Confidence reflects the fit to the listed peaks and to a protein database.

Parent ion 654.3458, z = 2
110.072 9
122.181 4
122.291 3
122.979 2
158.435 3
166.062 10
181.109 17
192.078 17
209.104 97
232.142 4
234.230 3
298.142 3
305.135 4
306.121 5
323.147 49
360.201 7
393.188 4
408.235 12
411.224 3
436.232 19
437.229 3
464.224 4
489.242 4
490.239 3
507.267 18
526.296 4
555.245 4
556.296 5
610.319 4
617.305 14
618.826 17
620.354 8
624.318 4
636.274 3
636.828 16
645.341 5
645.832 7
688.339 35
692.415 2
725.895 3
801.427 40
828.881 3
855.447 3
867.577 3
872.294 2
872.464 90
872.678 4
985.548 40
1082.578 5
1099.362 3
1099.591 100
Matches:
1. AHNIALAQEQGR, 99%
Molecular formula: C54H90N20O18 | Monoisotopic mass: 1306.6742 Da | Precursor error: +2.2 ppm | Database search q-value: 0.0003 | Specificity: one end was not made by the enzyme | Order taken from the database: G11-R12
Identified fragments: 110.072: immonium H; 181.109: a2; 209.104: b2; 232.142: y2; 305.135: b3-H2O; 306.121: b3-NH3; 323.147: b3; 360.201: y3; 408.235: a4; 436.232: b4; 489.242: y4; 490.239: b5-NH3; 507.267: b5; 610.319: y11-NH3 2+; 617.305: y5; 618.826: y11 2+; 620.354: b6; 645.341: p-H2O 2+; 645.832: p-NH3 2+; 688.339: y6; 801.427: y7; 872.464: y8; 985.548: y9; 1099.591: y10

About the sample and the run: The sample was obtained from Desulfofundulus sp. TPOSR. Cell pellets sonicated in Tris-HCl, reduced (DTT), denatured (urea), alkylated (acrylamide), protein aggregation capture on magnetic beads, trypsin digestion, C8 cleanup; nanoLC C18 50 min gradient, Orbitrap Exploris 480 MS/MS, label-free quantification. The peptides result from digestion with trypsin. Fragment spectra were generated by HCD and measured on Orbitrap Exploris 480.